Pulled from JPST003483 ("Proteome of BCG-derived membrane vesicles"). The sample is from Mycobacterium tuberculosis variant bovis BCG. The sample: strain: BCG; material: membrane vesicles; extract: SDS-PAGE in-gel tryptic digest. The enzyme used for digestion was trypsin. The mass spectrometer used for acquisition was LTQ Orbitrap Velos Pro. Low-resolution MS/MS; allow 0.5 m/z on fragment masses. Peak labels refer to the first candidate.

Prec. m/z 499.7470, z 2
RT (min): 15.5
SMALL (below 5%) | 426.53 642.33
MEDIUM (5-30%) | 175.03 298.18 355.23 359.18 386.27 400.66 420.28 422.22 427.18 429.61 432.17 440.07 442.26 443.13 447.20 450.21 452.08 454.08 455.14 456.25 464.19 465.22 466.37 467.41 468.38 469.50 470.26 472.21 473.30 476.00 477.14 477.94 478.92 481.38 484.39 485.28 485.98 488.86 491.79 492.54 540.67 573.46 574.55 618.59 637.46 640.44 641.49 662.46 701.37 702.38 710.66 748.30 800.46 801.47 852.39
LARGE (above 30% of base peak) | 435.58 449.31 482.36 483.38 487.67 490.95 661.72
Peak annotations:
y3 359.18
y6 701.37
y7 800.46
y8++ 449.31
b3 298.18
b6 640.44
b8 852.39
y4-NH3 456.25
p-H2O++ 490.95
y6 isotope 702.38
y7 isotope 801.47
Proposed sequence: TPVNNNPDK
Confidence: 99%
PTMs: none
Chemical formula: C41H67N13O16
Calculated monoisotopic mass: 997.4829 Da
Precursor mass error: -3.4 ppm
Protein: ESX-3 secretion system ATPase EccB3 (eccB3, P9WNR3)
Organism: Mycobacterium tuberculosis
Observed mass: 997.479 Da